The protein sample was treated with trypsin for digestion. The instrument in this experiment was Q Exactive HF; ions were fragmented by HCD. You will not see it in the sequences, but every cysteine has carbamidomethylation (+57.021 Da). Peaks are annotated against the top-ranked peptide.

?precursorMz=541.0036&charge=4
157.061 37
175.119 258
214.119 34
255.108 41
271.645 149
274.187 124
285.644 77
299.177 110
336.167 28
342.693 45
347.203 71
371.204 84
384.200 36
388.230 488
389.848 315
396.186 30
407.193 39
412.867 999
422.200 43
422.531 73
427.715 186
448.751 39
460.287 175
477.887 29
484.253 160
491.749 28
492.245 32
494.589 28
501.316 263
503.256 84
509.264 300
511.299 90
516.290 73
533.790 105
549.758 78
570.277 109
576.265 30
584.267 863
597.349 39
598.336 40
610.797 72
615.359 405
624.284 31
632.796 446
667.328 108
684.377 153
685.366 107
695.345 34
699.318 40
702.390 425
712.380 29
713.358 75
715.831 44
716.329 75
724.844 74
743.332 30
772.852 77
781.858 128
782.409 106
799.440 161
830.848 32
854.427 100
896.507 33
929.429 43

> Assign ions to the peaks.
175.119 -> y1, 214.119 -> NV internal, 274.187 -> y2, 285.644 -> b4++, 342.693 -> y6-H2O++, 371.204 -> y3-NH3, 388.230 -> y3, 396.186 -> PPSN internal, 448.751 -> y8++, 492.245 -> b8++, 501.316 -> y4, 549.758 -> b9++, 570.277 -> b4, 584.267 -> b10-H3PO4++, 598.336 -> y5-NH3, 615.359 -> y5, 632.796 -> b11-H3PO4++, 684.377 -> y6-H2O, 685.366 -> y6-NH3, 699.318 -> b5, 702.390 -> y6, 724.844 -> b13-H3PO4++, 781.858 -> b14-H3PO4++, 782.409 -> y7-NH3, 799.440 -> y7, 830.848 -> b14++, 896.507 -> y8

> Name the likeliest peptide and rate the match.
FREHEGRADS(ph)PPSNLNVR
Conf.: firm, 99%
Lower-ranked matches: none close

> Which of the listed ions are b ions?
b4, b5, b8, b9 and b14.

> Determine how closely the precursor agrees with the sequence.
Expected m/z 541.0038; deviation -0.4 ppm.